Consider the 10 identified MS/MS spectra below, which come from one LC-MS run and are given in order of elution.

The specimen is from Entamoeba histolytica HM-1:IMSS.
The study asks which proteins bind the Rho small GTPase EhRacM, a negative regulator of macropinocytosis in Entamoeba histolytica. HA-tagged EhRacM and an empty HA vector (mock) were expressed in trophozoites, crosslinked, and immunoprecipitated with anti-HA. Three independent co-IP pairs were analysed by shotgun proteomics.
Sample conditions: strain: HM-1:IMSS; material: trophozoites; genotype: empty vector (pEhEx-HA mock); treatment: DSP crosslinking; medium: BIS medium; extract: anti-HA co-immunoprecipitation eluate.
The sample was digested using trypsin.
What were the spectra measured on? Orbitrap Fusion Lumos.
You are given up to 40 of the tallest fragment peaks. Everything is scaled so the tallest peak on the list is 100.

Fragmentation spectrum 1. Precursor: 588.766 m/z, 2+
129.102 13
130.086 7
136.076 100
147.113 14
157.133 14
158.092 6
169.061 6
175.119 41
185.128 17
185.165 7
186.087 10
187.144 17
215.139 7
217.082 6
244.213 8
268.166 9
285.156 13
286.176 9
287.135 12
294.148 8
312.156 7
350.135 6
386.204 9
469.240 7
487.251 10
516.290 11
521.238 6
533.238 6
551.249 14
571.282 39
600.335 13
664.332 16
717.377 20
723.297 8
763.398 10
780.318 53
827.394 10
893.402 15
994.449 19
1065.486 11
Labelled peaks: 129.102 is y1-H2O | 130.086 is y1-NH3 | 136.076 is imm(Y) | 147.113 is y1 | 169.061 is b2-H2O | 294.148 is y2 | 350.135 is b3 | 487.251 is y4-CH4SO | 533.238 is y4-H2O | 551.249 is y4 | 600.335 is y5-CH4SO | 664.332 is y5 | 763.398 is y6-CH4SO | 827.394 is y6
First choice: EGYYIEQM(ox)K
Confidence in the match: very high, 99%
Backbone bonds with an ion: 5 of 8
Species: Entamoeba histolytica

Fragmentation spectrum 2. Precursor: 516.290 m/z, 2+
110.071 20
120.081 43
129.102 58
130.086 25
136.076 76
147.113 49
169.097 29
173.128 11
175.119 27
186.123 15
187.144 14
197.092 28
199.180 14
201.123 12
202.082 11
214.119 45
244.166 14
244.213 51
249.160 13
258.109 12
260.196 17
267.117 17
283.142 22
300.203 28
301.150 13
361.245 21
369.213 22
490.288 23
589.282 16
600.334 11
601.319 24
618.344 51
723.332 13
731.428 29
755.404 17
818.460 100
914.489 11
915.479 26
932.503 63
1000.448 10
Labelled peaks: 129.102 is y1-H2O | 130.086 is y1-NH3 | 147.113 is y1 | 173.128 is int SL-CO | 186.123 is a2 | 197.092 is b2-NH3 | 201.123 is int SL | 202.082 is int NS | 214.119 is b2 | 258.109 is int QE | 260.196 is y2 | 283.142 is b3-H2O | 301.150 is b3 | 361.245 is y3 | 490.288 is y4 | 600.334 is y5-H2O | 601.319 is y5-NH3 | 618.344 is y5 | 731.428 is y6 | 818.460 is y7 | 914.489 is y8-H2O | 915.479 is y8-NH3 | 932.503 is y8
First choice: VNSLQETLK
Confidence in the match: very high, 99%
Backbone bonds with an ion: 8 of 8
Species: Entamoeba histolytica

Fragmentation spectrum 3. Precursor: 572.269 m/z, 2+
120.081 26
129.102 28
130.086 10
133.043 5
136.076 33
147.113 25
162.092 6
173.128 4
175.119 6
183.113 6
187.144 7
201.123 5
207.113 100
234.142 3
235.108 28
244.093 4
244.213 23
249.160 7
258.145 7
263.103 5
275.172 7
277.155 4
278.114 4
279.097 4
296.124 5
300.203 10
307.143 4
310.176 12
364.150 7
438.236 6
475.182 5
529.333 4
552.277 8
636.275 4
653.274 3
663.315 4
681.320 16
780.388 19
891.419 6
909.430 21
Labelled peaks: 120.081 is imm(F) | 129.102 is y1-H2O | 130.086 is y1-NH3 | 136.076 is imm(Y) | 147.113 is y1 | 207.113 is a2 | 235.108 is b2 | 244.093 is int EN | 258.145 is y2-NH3 | 275.172 is y2 | 278.114 is int NY | 364.150 is b3 | 438.236 is y3 | 552.277 is y4 | 663.315 is y5-H2O | 681.320 is y5 | 780.388 is y6 | 891.419 is y7-H2O | 909.430 is y7
First choice: SFEVENYQK
Confidence in the match: very high, 99%
Backbone bonds with an ion: 7 of 8
Species: Entamoeba histolytica

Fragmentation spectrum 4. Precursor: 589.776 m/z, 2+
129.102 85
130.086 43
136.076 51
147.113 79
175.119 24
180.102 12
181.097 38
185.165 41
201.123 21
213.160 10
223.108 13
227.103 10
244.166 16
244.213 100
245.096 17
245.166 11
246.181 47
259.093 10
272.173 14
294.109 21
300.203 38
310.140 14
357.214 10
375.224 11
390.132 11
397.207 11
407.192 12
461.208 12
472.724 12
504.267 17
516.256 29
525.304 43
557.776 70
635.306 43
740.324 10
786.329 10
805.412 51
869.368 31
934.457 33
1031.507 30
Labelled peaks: 129.102 is y1-H2O | 130.086 is y1-NH3 | 147.113 is y1 | 181.097 is b2-CH4SO | 245.096 is b2 | 246.181 is y2 | 310.140 is b3-CH4SO | 357.214 is y3-H2O | 375.224 is y3 | 390.132 is int MEE | 397.207 is int PEGL | 504.267 is y4 | 516.256 is y9^2+ | 557.776 is parent-CH4SO^2+ | 635.306 is y5 | 740.324 is b7-CH4SO | 805.412 is y7 | 869.368 is b8-CH4SO | 934.457 is y8 | 1031.507 is y9
First choice: M(ox)PEGLMEEVK
Confidence in the match: very high, 99%
Backbone bonds with an ion: 8 of 9

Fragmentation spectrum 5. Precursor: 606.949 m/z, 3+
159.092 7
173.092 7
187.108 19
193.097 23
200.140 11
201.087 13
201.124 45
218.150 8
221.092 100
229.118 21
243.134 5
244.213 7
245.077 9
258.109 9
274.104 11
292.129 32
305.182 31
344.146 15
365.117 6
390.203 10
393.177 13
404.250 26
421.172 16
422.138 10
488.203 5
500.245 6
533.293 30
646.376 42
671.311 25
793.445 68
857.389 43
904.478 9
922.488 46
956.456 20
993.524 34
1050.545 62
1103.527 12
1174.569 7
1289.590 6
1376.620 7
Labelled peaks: 159.092 is imm(W) | 173.092 is y3-H2O^2+ | 201.124 is a2 | 229.118 is b2 | 274.104 is int SDA | 344.146 is b3 | 500.245 is y4 | 671.311 is y6 | 857.389 is y7 | 956.456 is y8 | 1103.527 is y9 | 1174.569 is y10 | 1289.590 is y11 | 1376.620 is y12
First choice: VEDVSDAFVWGNHSEK
Confidence in the match: very high, 99%
Backbone bonds with an ion: 10 of 15
Apparently also in the isolation window: YGAEFLEVSAK (2+), giving 218.150 is y2 | 221.092 is b2 | 292.129 is b3 | 305.182 is y3 | 404.250 is y4 | 421.172 is b4 | 533.293 is y5 | 646.376 is y6 | 793.445 is y7 | 922.488 is y8 | 993.524 is y9 | 1050.545 is y10

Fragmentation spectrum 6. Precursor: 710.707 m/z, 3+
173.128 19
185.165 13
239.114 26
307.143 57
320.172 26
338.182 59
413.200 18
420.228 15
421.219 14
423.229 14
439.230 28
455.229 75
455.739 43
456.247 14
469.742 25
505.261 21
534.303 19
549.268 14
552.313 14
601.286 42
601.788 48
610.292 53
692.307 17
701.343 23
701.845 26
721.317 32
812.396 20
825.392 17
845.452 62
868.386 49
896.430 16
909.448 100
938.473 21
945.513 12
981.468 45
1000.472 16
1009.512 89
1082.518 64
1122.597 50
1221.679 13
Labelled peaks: 413.200 is b7^2+ | 423.229 is y9-CH4SO^2+ | 455.229 is y9^2+ | 469.742 is b8^2+ | 505.261 is b9^2+ | 812.396 is y8 | 825.392 is b7 | 845.452 is y9-CH4SO | 909.448 is y9 | 938.473 is b8 | 945.513 is b9-CH4SO | 1009.512 is b9 | 1122.597 is b10
First choice: LLM(ox)EAHNIAIVPGYGM(ox)AVAK
Confidence in the match: high, 90%
Backbone bonds with an ion: 6 of 19

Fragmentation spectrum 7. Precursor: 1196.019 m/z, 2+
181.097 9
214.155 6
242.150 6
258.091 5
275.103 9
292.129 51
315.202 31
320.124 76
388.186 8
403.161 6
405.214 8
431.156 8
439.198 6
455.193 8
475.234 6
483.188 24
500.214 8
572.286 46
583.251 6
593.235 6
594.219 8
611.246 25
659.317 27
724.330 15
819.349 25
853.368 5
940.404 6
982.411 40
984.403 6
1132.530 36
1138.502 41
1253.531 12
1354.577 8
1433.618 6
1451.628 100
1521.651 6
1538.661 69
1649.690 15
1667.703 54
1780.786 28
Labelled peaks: 214.155 is int QI-CO | 242.150 is int QI | 258.091 is int PC(cam) | 292.129 is a3 | 315.202 is y3 | 320.124 is b3 | 405.214 is int YQI | 439.198 is int FYQ | 455.193 is a4 | 475.234 is y4 | 483.188 is b4 | 572.286 is y5 | 583.251 is a5 | 593.235 is b5-H2O | 594.219 is b5-NH3 | 611.246 is b5 | 659.317 is y6 | 724.330 is b6 | 819.349 is y7 | 853.368 is b7 | 940.404 is b8 | 982.411 is y8 | 1138.502 is b10 | 1253.531 is b11 | 1354.577 is y12 | 1433.618 is y13-H2O | 1451.628 is y13 | 1538.661 is y14 | 1649.690 is y15-H2O | 1667.703 is y15 | 1780.786 is y16
First choice: DGFYQIESPTDGVYC(cam)SPC(cam)PAK
Confidence in the match: very high, 99%
Backbone bonds with an ion: 15 of 20
Species: Entamoeba histolytica

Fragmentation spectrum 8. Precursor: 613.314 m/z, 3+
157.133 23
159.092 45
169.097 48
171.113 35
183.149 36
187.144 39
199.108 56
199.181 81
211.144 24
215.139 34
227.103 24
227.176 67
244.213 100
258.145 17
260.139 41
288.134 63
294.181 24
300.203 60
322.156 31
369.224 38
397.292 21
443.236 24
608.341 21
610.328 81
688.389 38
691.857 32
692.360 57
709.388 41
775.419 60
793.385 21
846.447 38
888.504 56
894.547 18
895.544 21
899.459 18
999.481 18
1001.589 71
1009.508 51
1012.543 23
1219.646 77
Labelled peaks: 159.092 is imm(W) | 169.097 is b2 | 294.181 is y2 | 608.341 is y5 | 610.328 is y10^2+ | 691.857 is y11^2+ | 692.360 is y6-NH3 | 709.388 is y6 | 846.447 is y7 | 1009.508 is y8 | 1219.646 is y10
First choice: APTWYPIYHTSLNFK
Confidence in the match: very high, 99%
Backbone bonds with an ion: 8 of 14
Species: Entamoeba histolytica

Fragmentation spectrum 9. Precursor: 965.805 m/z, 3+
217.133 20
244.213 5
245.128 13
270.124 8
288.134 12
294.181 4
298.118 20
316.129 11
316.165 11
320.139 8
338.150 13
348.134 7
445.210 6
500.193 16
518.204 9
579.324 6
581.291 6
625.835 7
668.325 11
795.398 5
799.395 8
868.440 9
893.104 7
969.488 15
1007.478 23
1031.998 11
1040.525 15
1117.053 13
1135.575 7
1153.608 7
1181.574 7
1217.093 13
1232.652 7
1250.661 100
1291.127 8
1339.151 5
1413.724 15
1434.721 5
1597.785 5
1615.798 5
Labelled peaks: 316.165 is b3 | 445.210 is int PFAE | 579.324 is y4 | 795.398 is y6 | 893.104 is y24^3+ | 1007.478 is y8 | 1031.998 is y18^2+ | 1117.053 is y20^2+ | 1135.575 is y9 | 1181.574 is y21^2+ | 1217.093 is y22^2+ | 1339.151 is y24^2+ | 1434.721 is y12
First choice: AFPFAEGLAEDIEAGEIKPDTDFKER
Confidence in the match: high, 90%
Backbone bonds with an ion: 11 of 25

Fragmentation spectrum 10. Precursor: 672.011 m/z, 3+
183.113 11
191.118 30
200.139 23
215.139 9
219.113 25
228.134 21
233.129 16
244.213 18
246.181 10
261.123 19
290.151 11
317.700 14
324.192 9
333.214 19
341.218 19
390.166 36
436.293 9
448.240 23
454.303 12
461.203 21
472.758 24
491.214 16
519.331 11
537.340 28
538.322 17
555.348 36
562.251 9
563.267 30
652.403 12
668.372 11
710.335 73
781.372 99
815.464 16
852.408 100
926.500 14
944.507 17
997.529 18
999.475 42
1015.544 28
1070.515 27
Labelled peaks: 191.118 is int AF-CO | 200.139 is a2 | 215.139 is int IT | 219.113 is int AF | 228.134 is b2 | 233.129 is int PY-CO | 246.181 is y2 | 261.123 is int PY | 290.151 is int AFA | 324.192 is b3-NH3 | 333.214 is y3 | 341.218 is b3 | 390.166 is int PYE | 436.293 is b4-H2O | 448.240 is y4 | 454.303 is b4 | 461.203 is int PYEA | 491.214 is int TPYE | 537.340 is b5-H2O | 538.322 is b5-NH3 | 555.348 is b5 | 563.267 is y5 | 652.403 is b6 | 710.335 is y6 | 781.372 is y7 | 815.464 is b7 | 852.408 is y8 | 926.500 is b8-H2O | 944.507 is b8 | 997.529 is b9-H2O | 999.475 is y9 | 1015.544 is b9 | 1070.515 is y10
First choice: QVLITPYEAFAAFDDSVK
Confidence in the match: very high, 99%
Backbone bonds with an ion: 15 of 17
Species: Entamoeba histolytica